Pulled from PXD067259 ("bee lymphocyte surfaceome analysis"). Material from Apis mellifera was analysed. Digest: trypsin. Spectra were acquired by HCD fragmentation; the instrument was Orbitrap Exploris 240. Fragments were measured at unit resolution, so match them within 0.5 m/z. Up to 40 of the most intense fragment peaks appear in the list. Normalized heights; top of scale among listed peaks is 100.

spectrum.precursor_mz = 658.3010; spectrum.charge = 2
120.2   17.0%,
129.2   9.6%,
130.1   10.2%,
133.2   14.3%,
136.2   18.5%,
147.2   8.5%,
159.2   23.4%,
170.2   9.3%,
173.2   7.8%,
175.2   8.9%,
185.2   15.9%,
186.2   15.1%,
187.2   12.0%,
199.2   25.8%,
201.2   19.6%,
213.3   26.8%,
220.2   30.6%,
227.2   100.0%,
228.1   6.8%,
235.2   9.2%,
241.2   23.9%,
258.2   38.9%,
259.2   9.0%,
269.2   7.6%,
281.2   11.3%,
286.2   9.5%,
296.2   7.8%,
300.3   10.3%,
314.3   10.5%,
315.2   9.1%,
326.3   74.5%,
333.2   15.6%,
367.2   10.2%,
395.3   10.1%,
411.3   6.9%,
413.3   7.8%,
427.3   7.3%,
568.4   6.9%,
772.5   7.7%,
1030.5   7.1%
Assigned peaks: {"y1": 147.2, "y3": 367.2, "y5": 568.4, "y7": 772.5, "y9": 1030.5, "b2": 286.2, "y1-H2O": 129.2, "y1-NH3": 130.1, "b2-NH3": 269.2, "a2": 258.2, "imm(F)": 120.2, "imm(Y)": 136.2}
Proposed sequence: WVEEGFSNYGK
Estimated confidence: 99%
PTMs: none | Molecular formula: C61H82N14O19 | Mass error: -0.5 ppm | Intensity explained: 22% | Bonds covered: 5 of 10 | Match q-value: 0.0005 | Protein's organism: Apis mellifera | Order not fixed by the main ion series: W1-V2, G5-F6, S7-N8, Y9-G10